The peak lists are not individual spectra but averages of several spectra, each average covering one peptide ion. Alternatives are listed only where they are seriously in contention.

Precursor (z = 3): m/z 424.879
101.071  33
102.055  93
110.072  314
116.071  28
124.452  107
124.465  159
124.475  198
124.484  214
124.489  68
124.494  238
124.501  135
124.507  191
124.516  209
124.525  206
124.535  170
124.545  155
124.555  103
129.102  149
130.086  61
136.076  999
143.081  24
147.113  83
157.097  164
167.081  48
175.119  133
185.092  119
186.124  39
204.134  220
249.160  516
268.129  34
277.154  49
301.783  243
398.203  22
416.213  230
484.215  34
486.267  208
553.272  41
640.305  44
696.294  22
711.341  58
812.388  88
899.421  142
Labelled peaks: 147.113 [y(1) +K]; 204.134 [y(2) +G]; 416.213 [y(4) +PD]; 553.272 [y(5) +H]; 640.305 [y(6) +S]; 711.341 [y(7) +A]; 812.388 [y(8) +T]; 899.421 [y(9) +S]; 277.154 [b(2) +LY]; 129.102 [y(1)-H2O]; 130.086 [y(1)-NH3]; 186.124 [y(2)-H2O]; 398.203 [y(4)-H2O]; 249.160 [a(2)]; 157.097 [int. PS-CO]; 167.081 [int. PS-H2O]; 185.092 [int. PS]; 110.072 [H immonium]; 136.076 [Y immonium]
Suggested sequence: LYPSTASHPDGK
Confidence in the match: 99%
Modified residues: none
Chemical formula: C56H85N15O19
Monoisotopic mass: 1271.6146 Da
Share of listed intensity explained: 53%
Source protein: Fructose-1,6-bisphosphatase class 1 (fbp, P0A993)
Order not shown by the fragments: L1-Y2, P9-D10

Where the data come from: Material from Escherichia coli was analysed. The peptide ions were fragmented by HCD.